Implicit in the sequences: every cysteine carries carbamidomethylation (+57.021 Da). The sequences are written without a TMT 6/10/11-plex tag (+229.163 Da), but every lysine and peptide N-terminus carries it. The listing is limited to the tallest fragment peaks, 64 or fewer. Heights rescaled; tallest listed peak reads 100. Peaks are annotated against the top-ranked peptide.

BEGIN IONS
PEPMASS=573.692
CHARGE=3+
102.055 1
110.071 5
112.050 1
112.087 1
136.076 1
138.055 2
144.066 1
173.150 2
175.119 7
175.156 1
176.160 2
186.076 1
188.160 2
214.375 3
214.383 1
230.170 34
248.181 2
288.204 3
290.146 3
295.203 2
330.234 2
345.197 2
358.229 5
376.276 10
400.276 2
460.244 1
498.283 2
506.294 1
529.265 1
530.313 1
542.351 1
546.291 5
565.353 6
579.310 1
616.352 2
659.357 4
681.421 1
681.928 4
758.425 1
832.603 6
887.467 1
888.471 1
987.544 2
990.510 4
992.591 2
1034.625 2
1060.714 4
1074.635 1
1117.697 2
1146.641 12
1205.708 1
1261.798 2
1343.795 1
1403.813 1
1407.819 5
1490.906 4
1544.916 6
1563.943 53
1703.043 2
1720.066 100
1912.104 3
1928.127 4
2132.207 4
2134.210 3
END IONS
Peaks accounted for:
| m/z | ion |
|---|---|
| 376.276 | y1 |
| 832.603 | y3 |
| 1060.714 | y5 |
| 681.421 | y8(2+) |
| 358.229 | b1 |
| 530.313 | b3 |
| 659.357 | b4 |
| 758.425 | b5 |
| 887.467 | b6 |
| 1343.795 | b8 |
| 330.234 | a1 |
| 102.055 | imm(E) |
| 230.170 | intact tag |
| 888.471 | b6 M+1 |
Shortlist:
1) QTAEVEVKK, 90%
Modifications: only the fixed ones
Formula: C68[13C]12H138N15[15N]3O22
Theoretical neutral mass: 1718.0547 Da
Matched intensity: 20%
Source protein: Intermembrane lipid transfer protein VPS13A (VPS13A, Q96RL7)
Protein positions: 403-411
Precursor neutral mass: 1718.054 Da
Order taken from the database: T2-A3, V7-K8

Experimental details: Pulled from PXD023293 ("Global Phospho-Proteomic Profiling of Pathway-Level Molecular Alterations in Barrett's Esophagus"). Species of origin: Homo sapiens. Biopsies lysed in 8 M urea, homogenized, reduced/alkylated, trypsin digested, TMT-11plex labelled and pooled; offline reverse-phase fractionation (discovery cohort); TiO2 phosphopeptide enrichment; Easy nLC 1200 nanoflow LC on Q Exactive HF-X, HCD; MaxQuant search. The sample: material: esophageal biopsy; multiplexed: Barrett's esophagus, paired adjacent normal and non-Barrett's control biopsies. The protein sample was treated with trypsin for digestion. The mass spectrometer was Q Exactive HF-X. Charge deconvolution was applied to those fragments whose charge was readable.